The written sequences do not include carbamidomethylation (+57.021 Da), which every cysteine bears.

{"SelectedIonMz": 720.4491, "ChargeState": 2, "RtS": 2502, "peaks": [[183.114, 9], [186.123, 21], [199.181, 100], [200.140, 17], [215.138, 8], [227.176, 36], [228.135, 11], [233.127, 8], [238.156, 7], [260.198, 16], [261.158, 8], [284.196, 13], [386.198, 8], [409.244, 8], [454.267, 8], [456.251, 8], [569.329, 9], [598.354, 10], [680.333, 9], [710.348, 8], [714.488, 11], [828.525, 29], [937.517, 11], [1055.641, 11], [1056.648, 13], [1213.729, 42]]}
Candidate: ILGTNINDLLLIK
Assignment confidence: confident
Mods: none
Explained intensity: 73%
Backbone bonds with an ion: 6 of 12
Ions assigned: 199.18 a2; 200.14 NI-CO internal; 227.18 b2; 228.14 NI internal; 260.20 y2; 284.20 b3; 598.35 y11-H2O^2; 714.49 y6; 828.53 y7; 937.52 b9-NH3; 1055.64 y9; 1056.65 y9 iso1; 1213.73 y11

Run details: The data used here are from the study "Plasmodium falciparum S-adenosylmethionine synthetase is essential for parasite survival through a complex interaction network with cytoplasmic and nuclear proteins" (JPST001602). The study characterises S-adenosylmethionine synthetase (PfSAMS) of Plasmodium falciparum with a conditional knockdown and proximity-dependent biotin identification (BioID). Parasite lines expressing PfSAMS fused to GFP-BirA were biotin-labelled, and biotinylated proteins from schizonts or gametocytes were enriched on streptavidin and compared with controls to define the PfSAMS interaction network. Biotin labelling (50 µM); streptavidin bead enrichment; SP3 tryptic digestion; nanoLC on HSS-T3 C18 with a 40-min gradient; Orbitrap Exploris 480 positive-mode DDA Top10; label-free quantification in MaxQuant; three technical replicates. The sample: organism: Plasmodium falciparum; strain: NF54; extract: streptavidin pull-down of biotinylated proteins; method: nanoLC-MS/MS Orbitrap Exploris 480 DDA positive mode. Enzyme: trypsin. Fragmentation was done with HCD.